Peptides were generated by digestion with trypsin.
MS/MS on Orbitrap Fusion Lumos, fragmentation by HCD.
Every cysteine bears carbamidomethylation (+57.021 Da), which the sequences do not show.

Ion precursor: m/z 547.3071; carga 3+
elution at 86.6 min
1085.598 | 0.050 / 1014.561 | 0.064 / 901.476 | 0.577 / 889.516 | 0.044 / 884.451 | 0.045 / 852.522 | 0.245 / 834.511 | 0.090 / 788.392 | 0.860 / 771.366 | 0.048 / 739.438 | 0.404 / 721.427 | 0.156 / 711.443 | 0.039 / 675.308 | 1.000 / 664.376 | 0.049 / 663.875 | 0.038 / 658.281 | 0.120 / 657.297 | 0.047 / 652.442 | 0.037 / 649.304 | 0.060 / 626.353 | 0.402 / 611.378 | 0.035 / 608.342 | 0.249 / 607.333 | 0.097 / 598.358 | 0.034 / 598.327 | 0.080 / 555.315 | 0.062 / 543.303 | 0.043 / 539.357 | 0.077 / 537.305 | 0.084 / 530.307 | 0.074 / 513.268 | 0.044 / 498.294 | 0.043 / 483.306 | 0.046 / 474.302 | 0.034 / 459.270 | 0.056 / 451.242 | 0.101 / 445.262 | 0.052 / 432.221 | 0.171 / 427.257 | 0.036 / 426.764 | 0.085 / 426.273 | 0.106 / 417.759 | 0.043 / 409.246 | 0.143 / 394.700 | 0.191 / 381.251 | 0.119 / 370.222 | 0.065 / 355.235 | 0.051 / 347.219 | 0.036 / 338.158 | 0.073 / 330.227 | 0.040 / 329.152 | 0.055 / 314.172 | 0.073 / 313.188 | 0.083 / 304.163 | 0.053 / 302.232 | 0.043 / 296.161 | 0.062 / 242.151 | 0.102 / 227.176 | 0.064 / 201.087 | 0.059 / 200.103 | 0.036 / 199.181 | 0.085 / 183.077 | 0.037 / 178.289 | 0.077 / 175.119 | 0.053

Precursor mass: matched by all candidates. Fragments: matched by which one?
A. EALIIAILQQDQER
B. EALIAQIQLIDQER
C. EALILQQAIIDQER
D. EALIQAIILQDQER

D. Matched b and y ions stand at 11 for A, 14 for B, 8 for C and 21 for D.

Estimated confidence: 0.99
Matched peaks: 175.119: y1 | 183.077: b2-18 | 199.181: int LI-28 | 200.103: int QA | 201.087: b2 | 227.176: int LI | 242.151: int IQ | 296.161: b3-18 | 304.163: y2 | 313.188: int IQA | 314.172: b3 | 329.152: y5-18^2 | 338.158: y5^2 | 355.235: int LIQ | 394.700: y6^2 | 409.246: b4-18 | 426.273: int ALIQ | 427.257: b4 | 432.221: y3 | 451.242: y7^2 | 537.305: b5-18 | 543.303: y9^2 | 555.315: b5 | 598.327: y10-18^2 | 598.358: a6 | 607.333: y10^2 | 608.342: b6-18 | 626.353: b6 | 657.297: y5-18 | 658.281: y5-17 | 663.875: y11^2 | 664.376: y11^2 13C | 675.308: y5 | 711.443: a7 | 721.427: b7-18 | 739.438: b7 | 771.366: y6-17 | 788.392: y6 | 834.511: b8-18 | 852.522: b8 | 884.451: y7-17 | 901.476: y7 | 1014.561: y8 | 1085.598: y9